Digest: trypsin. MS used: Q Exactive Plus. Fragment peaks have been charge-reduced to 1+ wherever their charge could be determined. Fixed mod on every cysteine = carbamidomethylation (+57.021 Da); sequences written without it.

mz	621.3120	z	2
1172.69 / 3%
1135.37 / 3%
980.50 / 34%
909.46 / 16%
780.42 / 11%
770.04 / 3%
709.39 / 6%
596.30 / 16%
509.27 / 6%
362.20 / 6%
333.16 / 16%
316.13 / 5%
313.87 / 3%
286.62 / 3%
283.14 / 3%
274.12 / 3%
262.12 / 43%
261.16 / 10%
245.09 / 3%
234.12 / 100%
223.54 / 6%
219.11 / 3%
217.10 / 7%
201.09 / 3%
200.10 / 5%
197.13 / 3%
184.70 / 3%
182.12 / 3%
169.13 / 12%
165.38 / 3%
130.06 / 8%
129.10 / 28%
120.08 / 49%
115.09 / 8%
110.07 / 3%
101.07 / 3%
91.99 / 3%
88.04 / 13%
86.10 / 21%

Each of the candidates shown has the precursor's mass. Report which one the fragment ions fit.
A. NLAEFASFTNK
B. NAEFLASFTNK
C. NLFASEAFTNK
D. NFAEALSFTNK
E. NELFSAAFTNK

Result: D, NFAEALSFTNK. The counts of b and y ions that match are 4 for A, 5 for B, 3 for C, 10 for D and 3 for E.

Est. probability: 99%
Marked peaks:
ion	m/z
L/I immonium	86.10
F immonium	120.08
y1-H2O	129.10
int AE	201.09
int FA	219.11
a2	234.12
b2-NH3	245.09
y2	261.16
b2	262.12
b3-NH3	316.13
b3	333.16
y3	362.20
y4	509.27
y5	596.30
y6	709.39
y7	780.42
y8	909.46
y9	980.50